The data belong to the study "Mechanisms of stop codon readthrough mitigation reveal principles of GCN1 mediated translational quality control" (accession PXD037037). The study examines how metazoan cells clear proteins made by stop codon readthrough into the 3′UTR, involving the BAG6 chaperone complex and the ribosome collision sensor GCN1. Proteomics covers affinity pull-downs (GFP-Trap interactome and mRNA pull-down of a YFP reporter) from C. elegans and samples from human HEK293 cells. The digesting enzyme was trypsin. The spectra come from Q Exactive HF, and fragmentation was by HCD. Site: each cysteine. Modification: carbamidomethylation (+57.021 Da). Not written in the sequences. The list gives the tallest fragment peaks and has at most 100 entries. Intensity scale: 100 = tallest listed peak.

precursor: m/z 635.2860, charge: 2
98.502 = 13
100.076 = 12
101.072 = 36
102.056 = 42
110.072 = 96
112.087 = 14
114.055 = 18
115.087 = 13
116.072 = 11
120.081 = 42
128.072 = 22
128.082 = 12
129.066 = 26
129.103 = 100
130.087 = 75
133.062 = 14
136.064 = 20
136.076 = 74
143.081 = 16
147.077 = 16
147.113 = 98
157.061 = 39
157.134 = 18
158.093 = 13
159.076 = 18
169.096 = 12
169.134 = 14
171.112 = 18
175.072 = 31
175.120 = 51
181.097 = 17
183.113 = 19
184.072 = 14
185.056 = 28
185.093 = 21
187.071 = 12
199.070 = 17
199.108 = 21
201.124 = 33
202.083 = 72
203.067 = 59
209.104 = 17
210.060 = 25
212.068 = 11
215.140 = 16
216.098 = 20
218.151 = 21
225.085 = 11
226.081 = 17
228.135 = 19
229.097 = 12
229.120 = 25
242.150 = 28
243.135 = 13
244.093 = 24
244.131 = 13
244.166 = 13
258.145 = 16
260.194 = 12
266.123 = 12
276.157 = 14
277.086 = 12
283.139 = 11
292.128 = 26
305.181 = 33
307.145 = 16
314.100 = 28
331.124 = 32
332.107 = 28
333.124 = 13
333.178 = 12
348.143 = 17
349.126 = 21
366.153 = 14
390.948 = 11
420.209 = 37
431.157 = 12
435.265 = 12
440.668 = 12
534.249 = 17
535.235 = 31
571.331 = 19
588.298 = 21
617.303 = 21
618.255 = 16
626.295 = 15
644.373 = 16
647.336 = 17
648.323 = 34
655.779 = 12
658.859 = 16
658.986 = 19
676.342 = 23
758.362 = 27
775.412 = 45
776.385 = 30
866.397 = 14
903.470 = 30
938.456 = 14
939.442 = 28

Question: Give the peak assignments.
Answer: y1 +K at 147.113, y2 +A at 218.151, y3 +S at 305.181, y4 +D at 420.209, y5 +D at 535.235, y6 +I at 648.323, y7 +Q at 776.385, y8 +Y at 939.442, b2 +SN at 202.083, b3 +E at 331.124, y1-H2O at 129.103, y1-NH3 at 130.087, y2-NH3 at 201.124, y7-H2O at 758.362, b2-H2O at 184.072, b2-NH3 at 185.056, b3-NH3 at 314.100, imm. Q at 101.072, imm. E at 102.056, imm. Y at 136.076

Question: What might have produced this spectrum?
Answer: SNEYQIDDSAK [very strong]

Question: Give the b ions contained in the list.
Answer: b2 and b3.

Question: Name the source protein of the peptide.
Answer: Guanine nucleotide-binding protein alpha-7 subunit (gpa-7, Q21917, Caenorhabditis elegans), residues 142 to 152.